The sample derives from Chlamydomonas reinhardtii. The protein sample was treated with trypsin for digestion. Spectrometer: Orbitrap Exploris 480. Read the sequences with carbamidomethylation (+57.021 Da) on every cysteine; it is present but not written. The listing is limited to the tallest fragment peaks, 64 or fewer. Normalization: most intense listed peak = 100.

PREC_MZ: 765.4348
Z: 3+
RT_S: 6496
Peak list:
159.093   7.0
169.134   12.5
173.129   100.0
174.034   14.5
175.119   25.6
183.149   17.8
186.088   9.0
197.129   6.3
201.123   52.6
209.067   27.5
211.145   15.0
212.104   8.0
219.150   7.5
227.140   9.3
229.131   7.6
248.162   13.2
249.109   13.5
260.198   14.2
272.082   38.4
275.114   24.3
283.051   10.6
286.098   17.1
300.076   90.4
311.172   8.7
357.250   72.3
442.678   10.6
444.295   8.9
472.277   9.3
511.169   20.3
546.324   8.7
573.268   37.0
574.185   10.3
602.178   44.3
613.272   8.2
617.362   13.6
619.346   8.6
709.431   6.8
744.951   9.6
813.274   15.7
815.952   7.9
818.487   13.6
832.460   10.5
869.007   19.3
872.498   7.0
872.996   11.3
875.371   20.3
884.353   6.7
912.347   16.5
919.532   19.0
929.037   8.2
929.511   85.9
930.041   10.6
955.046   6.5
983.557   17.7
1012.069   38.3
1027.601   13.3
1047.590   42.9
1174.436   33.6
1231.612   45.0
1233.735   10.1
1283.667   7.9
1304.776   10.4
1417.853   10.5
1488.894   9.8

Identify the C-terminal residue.
Residue: lysine (K).

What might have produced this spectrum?
SLAGGATTFALAYARILAGGALTK (almost certain)

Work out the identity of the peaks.
173.129 [a2], 201.123 [b2], 1047.590 [y22++], 1012.069 [y21++], 869.007 [y17++], 919.532 [y18++], 983.557 [y20++], 818.487 [y16++], 617.362 [y7], 248.162 [y2], 1417.853 [y14], 1304.776 [y13], 1233.735 [y12], 1488.894 [y15], 744.951 [y15++], 472.277 [y5-NH3], 186.088 [internal AGG], 311.172 [b4-H2O], 546.324 [y6], 709.431 [y14++], 955.046 [y19++]